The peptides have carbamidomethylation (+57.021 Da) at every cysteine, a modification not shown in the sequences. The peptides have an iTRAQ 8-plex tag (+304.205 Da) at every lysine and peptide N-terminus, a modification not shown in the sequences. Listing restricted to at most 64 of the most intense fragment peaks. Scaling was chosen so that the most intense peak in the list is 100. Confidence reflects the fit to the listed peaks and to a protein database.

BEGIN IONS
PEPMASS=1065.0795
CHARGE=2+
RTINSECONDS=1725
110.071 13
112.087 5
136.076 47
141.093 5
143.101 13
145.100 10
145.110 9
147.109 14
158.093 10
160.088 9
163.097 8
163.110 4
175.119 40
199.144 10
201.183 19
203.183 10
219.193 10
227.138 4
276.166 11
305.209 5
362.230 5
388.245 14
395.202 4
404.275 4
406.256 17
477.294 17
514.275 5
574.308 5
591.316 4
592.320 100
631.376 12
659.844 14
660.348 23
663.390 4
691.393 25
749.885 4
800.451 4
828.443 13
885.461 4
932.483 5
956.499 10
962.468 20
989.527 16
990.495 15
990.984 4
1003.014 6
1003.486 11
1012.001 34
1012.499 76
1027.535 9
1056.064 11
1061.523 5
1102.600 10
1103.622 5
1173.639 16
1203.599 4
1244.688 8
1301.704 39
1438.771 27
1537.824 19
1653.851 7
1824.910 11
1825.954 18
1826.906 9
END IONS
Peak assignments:
Imm-H	110.071
Imm-R-NH3	112.087
y1-NH3	158.093
y1	175.119
y2	276.166
tag ion	305.209
b1	406.256
b2	477.294
b3-H2O	574.308
b3	592.320
y5	631.376
a4	663.390
b4	691.393
b13++	749.885
a5	800.451
b5	828.443
b6	885.461
y8	932.483
b7	956.499
y9	989.527
b8	1027.535
p-H2O++	1056.064
y10	1102.600
y11	1173.639
y12	1244.688
y13	1301.704
y14	1438.771
y15	1537.824
Rank 1: TADVHGAALGATEIELTR
Estimated confidence: confident
Mods: only the fixed ones; Monoisotopic mass: 2128.1431 Da; Precursor mass error: +0.6 ppm; Cleavages seen: 13 of 17; From protein: Transketolase (MAE_14970, B0JUD1); Organism: Microcystis aeruginosa; Cleavage: one end was not made by the enzyme; Order not shown by the fragments: A11-E13, I14-L16

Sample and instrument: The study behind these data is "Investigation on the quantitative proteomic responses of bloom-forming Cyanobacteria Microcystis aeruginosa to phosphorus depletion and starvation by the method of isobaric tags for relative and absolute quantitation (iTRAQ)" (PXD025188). Sample organism: Microcystis aeruginosa. Experimental condition: strain: FACHB-905; material: cells; medium: BG-11 with varied phosphorus; time: 7 days; mixed conditions: phosphorus 5.4 mg/L (2 replicates), 0.054 mg/L (3 replicates), 0 mg/L (3 replicates); fraction: SCX fraction 10. Protease for the digest: trypsin. Instrument: Q Exactive HF; fragmentation: HCD.